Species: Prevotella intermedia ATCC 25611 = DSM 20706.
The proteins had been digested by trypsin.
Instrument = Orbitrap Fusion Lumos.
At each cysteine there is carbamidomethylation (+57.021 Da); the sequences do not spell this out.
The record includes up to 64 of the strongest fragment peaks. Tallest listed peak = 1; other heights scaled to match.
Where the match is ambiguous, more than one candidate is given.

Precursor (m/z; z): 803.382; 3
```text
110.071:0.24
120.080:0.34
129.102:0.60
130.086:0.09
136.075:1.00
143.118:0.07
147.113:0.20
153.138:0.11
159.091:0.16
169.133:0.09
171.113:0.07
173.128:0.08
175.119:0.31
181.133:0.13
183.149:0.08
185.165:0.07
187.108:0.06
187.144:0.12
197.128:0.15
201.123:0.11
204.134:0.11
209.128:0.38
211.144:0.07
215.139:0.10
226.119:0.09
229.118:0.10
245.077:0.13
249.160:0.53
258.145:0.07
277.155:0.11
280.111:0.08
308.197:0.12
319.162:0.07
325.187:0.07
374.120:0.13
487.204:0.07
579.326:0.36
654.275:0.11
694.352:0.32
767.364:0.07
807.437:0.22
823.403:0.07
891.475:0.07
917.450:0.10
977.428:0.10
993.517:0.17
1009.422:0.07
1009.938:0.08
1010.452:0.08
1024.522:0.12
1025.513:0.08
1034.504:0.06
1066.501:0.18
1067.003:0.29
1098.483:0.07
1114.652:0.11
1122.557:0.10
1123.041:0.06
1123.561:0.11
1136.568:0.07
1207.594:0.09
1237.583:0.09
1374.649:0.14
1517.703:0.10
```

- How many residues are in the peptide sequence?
  Residue count: 19.

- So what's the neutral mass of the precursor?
  2407.124 Da [(m/z − 1.00728) × 3].

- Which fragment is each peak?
  y1 175.119 | y5 579.326 | y6 694.352 | y7 807.437 | y8 993.517 | y9 1122.557 | y10 1237.583 | y11 1374.649 | y12 1517.703 | y13^2 823.403 | y17^2 1066.501 | y18^2 1123.041 | b2 277.155 | b8 1034.504 | a2 249.160 | int(LD-28) 201.123 | int(LD) 229.118 | int(DE) 245.077 | int(DEE) 374.120 | int(LDEE) 487.204 | Imm-H 110.071 | Imm-Y 136.075 | Imm-W 159.091 | y17^2 13C 1067.003 | y9 13C 1123.561

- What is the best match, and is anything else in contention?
  YLDEELKE[Methyl]HDEWIDGYLAR
Assignment confidence: probable
Alternatives: n/a

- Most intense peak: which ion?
  The peak at m/z 136.075 is assigned to Imm-Y, which represents the immonium ion of tyrosine.

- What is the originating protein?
  Peptide deformylase (def, A0A1P8JKZ6), residues 119 to 137.

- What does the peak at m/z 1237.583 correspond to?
  m/z: 1237.583 | Ion: y10 | Description: the last 10 residues (DEWIDGYLAR), charge 1+